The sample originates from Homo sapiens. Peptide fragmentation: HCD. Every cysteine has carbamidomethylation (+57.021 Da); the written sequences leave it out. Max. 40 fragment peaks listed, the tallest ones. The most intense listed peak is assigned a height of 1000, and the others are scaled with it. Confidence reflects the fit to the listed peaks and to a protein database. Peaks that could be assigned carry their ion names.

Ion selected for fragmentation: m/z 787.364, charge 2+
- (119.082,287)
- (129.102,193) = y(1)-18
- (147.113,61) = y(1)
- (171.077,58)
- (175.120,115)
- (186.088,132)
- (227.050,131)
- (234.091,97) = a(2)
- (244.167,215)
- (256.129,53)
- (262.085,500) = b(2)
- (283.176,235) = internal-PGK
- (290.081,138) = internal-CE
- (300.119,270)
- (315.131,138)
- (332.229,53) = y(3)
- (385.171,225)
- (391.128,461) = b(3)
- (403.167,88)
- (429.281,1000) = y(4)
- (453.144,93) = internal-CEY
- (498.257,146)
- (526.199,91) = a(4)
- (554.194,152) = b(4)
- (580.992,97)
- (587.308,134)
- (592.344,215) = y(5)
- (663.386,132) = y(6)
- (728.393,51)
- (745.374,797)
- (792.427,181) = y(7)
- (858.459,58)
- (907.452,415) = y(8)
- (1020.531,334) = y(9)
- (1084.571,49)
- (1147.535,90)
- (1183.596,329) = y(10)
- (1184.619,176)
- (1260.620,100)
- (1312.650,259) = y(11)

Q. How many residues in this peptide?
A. Residues: 13.

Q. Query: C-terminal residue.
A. K = lysine.

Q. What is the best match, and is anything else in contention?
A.
  TCEYLDEAYPGKK: high

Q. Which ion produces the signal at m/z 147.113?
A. The peak at m/z 147.113 is assigned to y(1), which represents the last residue (K), charge 1+.